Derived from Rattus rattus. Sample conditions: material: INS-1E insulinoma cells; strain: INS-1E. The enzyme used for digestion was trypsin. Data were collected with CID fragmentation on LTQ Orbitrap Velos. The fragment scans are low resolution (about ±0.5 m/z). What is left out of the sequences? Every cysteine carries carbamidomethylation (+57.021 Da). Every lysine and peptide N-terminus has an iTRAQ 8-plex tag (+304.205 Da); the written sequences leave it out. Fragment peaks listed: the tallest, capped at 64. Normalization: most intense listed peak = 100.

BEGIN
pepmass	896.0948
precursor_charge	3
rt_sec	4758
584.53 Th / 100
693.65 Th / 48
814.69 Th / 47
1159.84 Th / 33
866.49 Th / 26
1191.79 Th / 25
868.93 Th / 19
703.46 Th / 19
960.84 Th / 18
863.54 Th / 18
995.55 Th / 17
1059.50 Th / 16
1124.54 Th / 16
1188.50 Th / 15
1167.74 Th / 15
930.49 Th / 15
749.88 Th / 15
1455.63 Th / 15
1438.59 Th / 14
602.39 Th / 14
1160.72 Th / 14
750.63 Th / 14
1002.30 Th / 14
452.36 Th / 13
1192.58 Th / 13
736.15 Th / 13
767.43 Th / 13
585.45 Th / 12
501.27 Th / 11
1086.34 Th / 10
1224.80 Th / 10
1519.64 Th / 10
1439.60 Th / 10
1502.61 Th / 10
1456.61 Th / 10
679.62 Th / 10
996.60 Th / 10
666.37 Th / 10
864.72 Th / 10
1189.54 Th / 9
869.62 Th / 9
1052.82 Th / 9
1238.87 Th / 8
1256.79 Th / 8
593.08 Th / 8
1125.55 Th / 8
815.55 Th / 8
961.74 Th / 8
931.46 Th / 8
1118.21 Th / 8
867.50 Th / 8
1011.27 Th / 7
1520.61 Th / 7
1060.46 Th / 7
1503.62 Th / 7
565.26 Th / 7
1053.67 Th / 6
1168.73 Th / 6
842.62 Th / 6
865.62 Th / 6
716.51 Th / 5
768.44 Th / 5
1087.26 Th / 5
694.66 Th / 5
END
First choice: FYRAPIDW(diox)IEEYTTGM(ox)ADR (probable)
Elemental formula: C113[13C]7H176N29[15N]O38S
Error: -2.3 ppm
Cleavages seen: 11 of 18
Residues whose order the peaks leave open: Y2-A4, P5-D7, G15-D18
Fragment matches: y5 (565.26); y6 (666.37); y7 (767.43); y8 (930.49); y9 (1059.50); y10 (1188.50); y12 (1519.64); y18^2 (1118.21); b1 (452.36); b4 (842.62); b7 (1167.74); b7^2 (584.53); b8^2 (693.65); b9^2 (749.88); b10^2 (814.69); b12^2 (960.84); b13^2 (1011.27); b18^2 (1256.79); b13-H2O^2 (1002.30); b6 or b14-H2O^2 (1052.82); y7 iso1 (768.44); y8 iso1 (931.46); y9 iso1 (1060.46); b7 iso1 (1168.73); y10 iso1 (1189.54); y12 iso1 (1520.61)